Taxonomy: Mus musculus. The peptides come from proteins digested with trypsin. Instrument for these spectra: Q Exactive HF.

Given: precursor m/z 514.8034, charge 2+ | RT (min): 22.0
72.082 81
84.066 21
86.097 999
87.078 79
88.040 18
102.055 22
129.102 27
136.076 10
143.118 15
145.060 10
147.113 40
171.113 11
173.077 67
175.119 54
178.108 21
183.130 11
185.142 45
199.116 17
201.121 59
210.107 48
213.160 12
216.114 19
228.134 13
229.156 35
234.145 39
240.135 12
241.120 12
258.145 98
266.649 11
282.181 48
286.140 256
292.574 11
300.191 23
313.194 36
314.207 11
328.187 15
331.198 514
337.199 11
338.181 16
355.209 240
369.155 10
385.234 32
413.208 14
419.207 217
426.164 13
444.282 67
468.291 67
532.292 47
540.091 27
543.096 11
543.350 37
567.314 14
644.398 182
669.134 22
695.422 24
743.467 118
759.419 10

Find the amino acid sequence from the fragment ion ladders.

Precursor: m/z 514.8034; charge: 2+; neutral mass: 1027.592 Da.

y ladder as read from the C-terminus, with water plus a proton (19.018) as the base:
y1 147.113: +128.095 = K
y2 234.145: +87.032 = S
y3 331.198: +97.053 = P
y4 444.282: +113.084 = L/I
y5 543.350: +99.068 = V
y6 644.398: +101.048 = T
y7 743.467: +99.069 = V
Subtract the last y ion from the whole peptide (MH+): 285.13 = perhaps E + R, or V + W (order unknown)

From these steps alone: (285.13 Da)VTVLPSK. Any L could be I.

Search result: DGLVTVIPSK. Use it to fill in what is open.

- DGL: calculated 285.132, observed 285.13
Peptide mass: 1027.591 Da (calculated).

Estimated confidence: 99%
Assigned peaks: 86.097 is imm. L/I, 331.198 is y3, 286.140 is b3, 644.398 is y6, 743.467 is y7, 258.145 is a3, 72.082 is imm. V, 444.282 is y4, 201.121 is int. VT, 282.181 is int. VTV-18, 147.113 is y1, 234.145 is y2, 543.350 is y5, 129.102 is y1-18, 300.191 is int. VTV, 88.040 is a1, 143.118 is int. GL-28, 567.314 is b6-18, 213.160 is int. LV, 171.113 is int. GL, 314.207 is int. LVT, 145.060 is a2